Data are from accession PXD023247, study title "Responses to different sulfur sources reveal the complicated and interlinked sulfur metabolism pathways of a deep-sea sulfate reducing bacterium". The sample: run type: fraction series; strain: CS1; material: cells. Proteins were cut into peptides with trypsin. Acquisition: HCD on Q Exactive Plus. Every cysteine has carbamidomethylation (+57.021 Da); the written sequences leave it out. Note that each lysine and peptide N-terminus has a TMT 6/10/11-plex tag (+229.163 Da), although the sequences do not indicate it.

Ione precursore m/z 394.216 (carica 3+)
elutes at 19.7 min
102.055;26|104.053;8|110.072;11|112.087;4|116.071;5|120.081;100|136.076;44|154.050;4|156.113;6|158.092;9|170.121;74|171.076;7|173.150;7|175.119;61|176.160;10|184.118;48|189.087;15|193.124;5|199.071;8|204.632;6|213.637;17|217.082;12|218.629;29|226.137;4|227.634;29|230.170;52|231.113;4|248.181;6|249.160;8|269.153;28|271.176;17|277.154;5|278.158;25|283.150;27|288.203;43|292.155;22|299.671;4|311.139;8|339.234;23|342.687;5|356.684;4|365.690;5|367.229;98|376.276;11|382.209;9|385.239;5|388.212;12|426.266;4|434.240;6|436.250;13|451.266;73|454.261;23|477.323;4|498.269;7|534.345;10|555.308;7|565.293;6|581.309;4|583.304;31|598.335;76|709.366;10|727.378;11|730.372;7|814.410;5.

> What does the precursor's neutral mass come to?
The calculation (m/z − 1.00728) × 3 returns 1179.626 Da.

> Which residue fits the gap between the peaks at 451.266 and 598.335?
The match is phenylalanine (F): gap 147.069, residue mass 147.068.

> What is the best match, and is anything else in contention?
HSEFYLR, confident, 99%

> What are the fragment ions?
immonium E: 102.055
immonium H: 110.072
immonium R-NH3: 112.087
immonium F: 120.081
immonium Y: 136.076
y1-NH3: 158.092
y1: 175.119
b1++: 184.118
internal-SE-CO: 189.087
internal-SE-H2O: 199.071
internal-SE: 217.082
b2-H2O++: 218.629
y3++: 226.137
b2++: 227.634
tag ion: 230.170
internal-YL-CO: 249.160
y2-NH3: 271.176
internal-YL: 277.154
b3-H2O++: 283.150
y2: 288.203
b3++: 292.155
y4++: 299.671
internal-FY: 311.139
a1: 339.234
b4-H2O++: 356.684
b4++: 365.690
b1: 367.229
precursor-H2O+++: 388.212
a2: 426.266
y3-NH3: 434.240
b2-H2O: 436.250
y3: 451.266
b2: 454.261
a3: 555.308
b3-H2O: 565.293
y4-NH3: 581.309
b3: 583.304
y4: 598.335
y5-H2O: 709.366
y5: 727.378
b4: 730.372
y6: 814.410